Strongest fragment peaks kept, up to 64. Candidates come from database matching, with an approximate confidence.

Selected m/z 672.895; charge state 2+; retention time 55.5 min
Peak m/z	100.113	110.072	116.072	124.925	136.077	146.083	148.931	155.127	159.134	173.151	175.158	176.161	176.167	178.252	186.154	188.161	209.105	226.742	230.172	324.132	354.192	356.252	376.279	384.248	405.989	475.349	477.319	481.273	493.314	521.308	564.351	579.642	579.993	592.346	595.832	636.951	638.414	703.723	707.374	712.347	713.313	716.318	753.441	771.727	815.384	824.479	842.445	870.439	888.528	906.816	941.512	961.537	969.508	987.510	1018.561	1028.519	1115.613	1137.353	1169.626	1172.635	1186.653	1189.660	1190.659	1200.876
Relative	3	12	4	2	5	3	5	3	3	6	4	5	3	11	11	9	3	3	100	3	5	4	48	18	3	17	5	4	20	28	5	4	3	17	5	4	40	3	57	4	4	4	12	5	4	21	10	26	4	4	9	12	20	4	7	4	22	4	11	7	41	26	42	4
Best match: (tmt)-PGHADYVK(tmt) - 0.99
PTMs: a TMT 6/10/11-plex tag on the N-terminus and a TMT 6/10/11-plex tag on K8; Formula: C56[13C]8H99N13[15N]2O16; Monoisotopic mass: 1343.7603 Da; Species: Desulfitobacterium hafniense; Measured neutral mass: 1343.775 Da; Cleavage: one end was not made by the enzyme; Order not shown by the fragments: none
Fragment matches: 110.07 [Imm-H] | 136.08 [Imm-Y] | 209.11 [internal HA] | 230.17 [tag ion] | 324.13 [internal HAD] | 354.19 [b5^2+] | 356.25 [a2] | 376.28 [y1] | 384.25 [b2] | 475.35 [y2] | 481.27 [y6^2+] | 493.31 [a3] | 521.31 [b3] | 564.35 [a4] | 592.35 [b4] | 638.41 [y3] | 707.37 [b5] | 753.44 [y4] | 824.48 [y5] | 842.45 [a6] | 870.44 [b6] | 941.51 [a7] | 961.54 [y6] | 969.51 [b7] | 1018.56 [y7]

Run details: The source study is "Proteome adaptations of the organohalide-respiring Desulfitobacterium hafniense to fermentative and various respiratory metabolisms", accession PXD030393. The sample derives from Desulfitobacterium hafniense DCB-2. Experimental condition: strain: DCB-2; material: cells; extract: OFF-Gel peptide fraction; fraction: 09. Proteins were digested with trypsin. Instrument: Orbitrap Fusion Lumos (fragmentation by HCD).